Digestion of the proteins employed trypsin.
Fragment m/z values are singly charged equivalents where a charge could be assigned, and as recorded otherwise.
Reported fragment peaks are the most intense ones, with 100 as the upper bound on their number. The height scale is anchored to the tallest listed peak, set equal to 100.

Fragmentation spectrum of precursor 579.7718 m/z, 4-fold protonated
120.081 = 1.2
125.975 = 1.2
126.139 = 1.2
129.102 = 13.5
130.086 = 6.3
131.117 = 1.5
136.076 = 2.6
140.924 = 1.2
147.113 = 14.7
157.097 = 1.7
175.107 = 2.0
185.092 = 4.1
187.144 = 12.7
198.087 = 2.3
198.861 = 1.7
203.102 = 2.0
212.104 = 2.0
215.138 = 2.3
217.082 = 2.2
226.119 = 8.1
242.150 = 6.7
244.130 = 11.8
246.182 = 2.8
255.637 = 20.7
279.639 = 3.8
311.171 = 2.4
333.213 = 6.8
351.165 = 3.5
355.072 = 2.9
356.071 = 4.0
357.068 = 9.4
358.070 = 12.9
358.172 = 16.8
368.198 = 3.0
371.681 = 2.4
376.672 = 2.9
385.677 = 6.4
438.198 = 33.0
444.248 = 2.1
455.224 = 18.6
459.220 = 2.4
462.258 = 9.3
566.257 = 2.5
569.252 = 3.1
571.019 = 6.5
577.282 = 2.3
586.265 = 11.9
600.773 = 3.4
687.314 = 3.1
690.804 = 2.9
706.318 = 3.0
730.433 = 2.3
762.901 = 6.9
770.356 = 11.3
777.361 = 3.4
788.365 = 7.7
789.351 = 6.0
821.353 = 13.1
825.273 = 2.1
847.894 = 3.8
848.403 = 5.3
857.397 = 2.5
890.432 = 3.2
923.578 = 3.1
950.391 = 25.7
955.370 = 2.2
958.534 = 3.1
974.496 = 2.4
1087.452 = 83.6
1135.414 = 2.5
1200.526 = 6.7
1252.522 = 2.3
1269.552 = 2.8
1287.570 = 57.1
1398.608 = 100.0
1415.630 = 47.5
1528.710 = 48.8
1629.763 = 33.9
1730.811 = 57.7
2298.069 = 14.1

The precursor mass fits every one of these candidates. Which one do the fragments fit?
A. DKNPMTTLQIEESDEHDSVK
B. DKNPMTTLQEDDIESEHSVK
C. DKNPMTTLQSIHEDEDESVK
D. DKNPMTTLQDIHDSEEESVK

The peptide is DKNPMTTLQSIHEDEDESVK (C). Matches among the b and y ions: 14 for A, 14 for B, 22 for C and 15 for D.

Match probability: 0.99
Fragment matches: 129.102 = y(1)-H2O, 130.086 = y(1)-NH3, 147.113 = y(1), 175.107 = internal-TT-CO, 185.092 = internal-TT-H2O, 187.144 = internal-TL-CO, 203.102 = internal-TT, 212.104 = internal-NP, 215.138 = internal-TL, 217.082 = internal-ES, 226.119 = b(2)-H2O, 242.150 = internal-LQ, 244.130 = b(2), 246.182 = y(2), 333.213 = y(3), 358.172 = b(3), 385.677 = b(7)-H2O 2+, 438.198 = b(4)-NH3, 444.248 = y(4)-H2O, 455.224 = b(4), 462.258 = y(4), 577.282 = y(5), 586.265 = b(5), 600.773 = y(10) 2+, 687.314 = b(6), 706.318 = y(6), 770.356 = b(7)-H2O, 788.365 = b(7), 821.353 = y(7), 857.397 = y(15)-NH3 2+, 950.391 = y(8), 1087.452 = y(9), 1200.526 = y(10), 1269.552 = y(11)-H2O, 1287.570 = y(11), 1398.608 = y(12)-NH3, 1415.630 = y(12), 1528.710 = y(13), 1629.763 = y(14), 1730.811 = y(15)